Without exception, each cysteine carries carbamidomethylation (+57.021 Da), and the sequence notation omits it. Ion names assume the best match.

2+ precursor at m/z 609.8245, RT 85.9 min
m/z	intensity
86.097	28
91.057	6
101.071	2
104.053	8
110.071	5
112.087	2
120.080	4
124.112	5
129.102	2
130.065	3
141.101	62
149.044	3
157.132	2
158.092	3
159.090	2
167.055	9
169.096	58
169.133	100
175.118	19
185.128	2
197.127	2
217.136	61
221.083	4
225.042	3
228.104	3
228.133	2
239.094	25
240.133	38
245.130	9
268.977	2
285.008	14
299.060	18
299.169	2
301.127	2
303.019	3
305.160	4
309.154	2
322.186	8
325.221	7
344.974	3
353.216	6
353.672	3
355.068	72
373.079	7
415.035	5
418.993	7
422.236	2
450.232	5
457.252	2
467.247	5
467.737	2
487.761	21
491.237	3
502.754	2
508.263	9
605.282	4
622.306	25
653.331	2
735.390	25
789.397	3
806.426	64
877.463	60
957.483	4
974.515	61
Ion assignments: [(175.118, "y1"), (322.186, "y2"), (508.263, "y3"), (622.306, "y4"), (735.390, "y5"), (806.426, "y6"), (877.463, "y7"), (974.515, "y8"), (487.761, "y8++"), (245.130, "b2"), (158.092, "y1-NH3"), (305.160, "y2-NH3"), (491.237, "y3-NH3"), (605.282, "y4-NH3"), (789.397, "y6-NH3"), (957.483, "y8-NH3"), (217.136, "a2"), (141.101, "internal-PA-CO"), (157.132, "internal-AL-CO"), (169.096, "internal-PA"), (185.128, "internal-AL"), (228.133, "internal-LN"), (240.133, "internal-PAA"), (299.169, "internal-ALN"), (301.127, "internal-NW"), (353.216, "internal-PAAL"), (86.097, "imm. L/I"), (104.053, "imm. M"), (112.087, "imm. R-NH3"), (120.080, "imm. F"), (159.090, "imm. W")]
Suggested sequence: LMPAALNWFR
ID confidence: 0.99
Mods: none
Theoretical neutral mass: 1217.6379 Da
Matched intensity: 64%
Bonds covered: 8 of 9
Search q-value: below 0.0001
Measured neutral mass: 1217.634 Da
Order taken from the database: L1-M2

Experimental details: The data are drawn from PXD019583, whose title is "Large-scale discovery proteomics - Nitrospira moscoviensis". Organism of origin: Nitrospira moscoviensis. Digestion protease: trypsin. Spectrometer: Q Exactive.